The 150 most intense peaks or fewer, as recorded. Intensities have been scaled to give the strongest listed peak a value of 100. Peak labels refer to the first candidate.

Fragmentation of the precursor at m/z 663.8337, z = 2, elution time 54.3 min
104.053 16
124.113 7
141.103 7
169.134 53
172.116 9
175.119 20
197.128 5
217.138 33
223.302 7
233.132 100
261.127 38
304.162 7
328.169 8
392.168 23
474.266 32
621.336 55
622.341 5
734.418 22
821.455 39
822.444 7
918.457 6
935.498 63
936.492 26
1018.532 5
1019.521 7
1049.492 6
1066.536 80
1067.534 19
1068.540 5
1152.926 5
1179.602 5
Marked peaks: y1 = 175.12, y8 = 935.50, y9 = 1066.54, b2 = 261.13, b3 = 392.17, b2-CH4SO = 197.13, b3-CH4SO = 328.17, a2 = 233.13, immonium M = 104.05, y9 13C = 1067.53, y9 13C2 = 1068.54
Top candidate: M[+15.9949]LMITSFTNPR
Confidence in the match: highly likely, 90%
Competing matches: -
Modified residues: oxidation on M1
Formula: C57H95N15O17S2
Monoisotopic mass: 1325.6472 Da
Backbone bonds with an ion: 3 of 10
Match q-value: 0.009
Observed mass: 1325.653 Da
Order not fixed by the main ion series: M1-L2, I4-P10

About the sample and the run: The proteins underwent trypsin digestion. The peptide ions were fragmented by HCD.